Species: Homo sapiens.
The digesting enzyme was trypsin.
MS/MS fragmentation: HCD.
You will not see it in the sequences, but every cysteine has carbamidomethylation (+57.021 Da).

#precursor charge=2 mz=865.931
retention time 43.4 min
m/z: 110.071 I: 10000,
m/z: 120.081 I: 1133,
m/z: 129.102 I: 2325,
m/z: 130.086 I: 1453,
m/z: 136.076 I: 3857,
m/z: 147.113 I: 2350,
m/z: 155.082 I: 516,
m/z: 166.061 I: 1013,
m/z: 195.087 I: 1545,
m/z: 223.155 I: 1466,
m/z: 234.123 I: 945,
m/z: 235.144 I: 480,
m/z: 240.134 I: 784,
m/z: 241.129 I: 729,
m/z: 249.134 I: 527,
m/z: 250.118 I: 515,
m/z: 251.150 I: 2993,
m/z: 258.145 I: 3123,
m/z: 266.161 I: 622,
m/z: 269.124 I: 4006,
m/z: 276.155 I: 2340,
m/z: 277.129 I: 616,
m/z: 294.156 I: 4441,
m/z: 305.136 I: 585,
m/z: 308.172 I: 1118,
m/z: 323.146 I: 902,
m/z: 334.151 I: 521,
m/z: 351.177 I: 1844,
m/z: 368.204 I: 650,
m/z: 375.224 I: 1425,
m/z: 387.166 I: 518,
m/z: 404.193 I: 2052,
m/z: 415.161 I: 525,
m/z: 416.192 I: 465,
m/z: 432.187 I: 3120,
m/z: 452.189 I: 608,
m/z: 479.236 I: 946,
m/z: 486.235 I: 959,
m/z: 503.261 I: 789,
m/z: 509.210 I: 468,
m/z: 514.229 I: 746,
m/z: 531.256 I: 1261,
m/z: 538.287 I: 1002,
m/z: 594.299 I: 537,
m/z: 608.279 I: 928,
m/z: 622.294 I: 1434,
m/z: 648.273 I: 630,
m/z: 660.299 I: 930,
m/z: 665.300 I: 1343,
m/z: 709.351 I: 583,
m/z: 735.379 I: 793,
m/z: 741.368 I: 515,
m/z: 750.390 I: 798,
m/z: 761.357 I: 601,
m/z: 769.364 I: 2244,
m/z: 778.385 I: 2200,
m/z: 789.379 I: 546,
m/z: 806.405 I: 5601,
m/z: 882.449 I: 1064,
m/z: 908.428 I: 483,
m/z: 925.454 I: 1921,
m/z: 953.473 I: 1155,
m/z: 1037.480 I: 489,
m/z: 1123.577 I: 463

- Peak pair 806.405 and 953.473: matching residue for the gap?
  The two peaks differ by 147.068; this matches phenylalanine (F), residue mass 147.068.

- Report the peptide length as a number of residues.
  Number of residues: 15.

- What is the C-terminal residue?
  Lysine (K).

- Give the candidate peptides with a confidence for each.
  [+43.0058]-LHGQEGLFPGNYVEK 99%

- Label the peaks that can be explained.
  147.11 → y1
276.16 → y2
375.22 → y3
538.29 → y4
709.35 → y6
806.41 → y7
953.47 → y8
1123.58 → y10
294.16 → b2
351.18 → b3
479.24 → b4
608.28 → b5
665.30 → b6
778.39 → b7
925.45 → b8
130.09 → y1-NH3
258.15 → y2-H2O
789.38 → y7-NH3
648.27 → b6-NH3
761.36 → b7-NH3
908.43 → b8-NH3
129.10 → a1
266.16 → a2
750.39 → a7
155.08 → internal-PG
195.09 → internal-HG
269.12 → internal-PGN
323.15 → internal-HGQ
416.19 → internal-FPGN
432.19 → internal-PGNY
452.19 → internal-HGQE
531.26 → internal-PGNYV
660.30 → internal-PGNYVE
110.07 → H immonium
120.08 → F immonium
136.08 → Y immonium

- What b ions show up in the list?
  b2, b3, b4, b5, b6, b7 and b8.

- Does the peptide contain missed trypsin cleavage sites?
  No missed sites.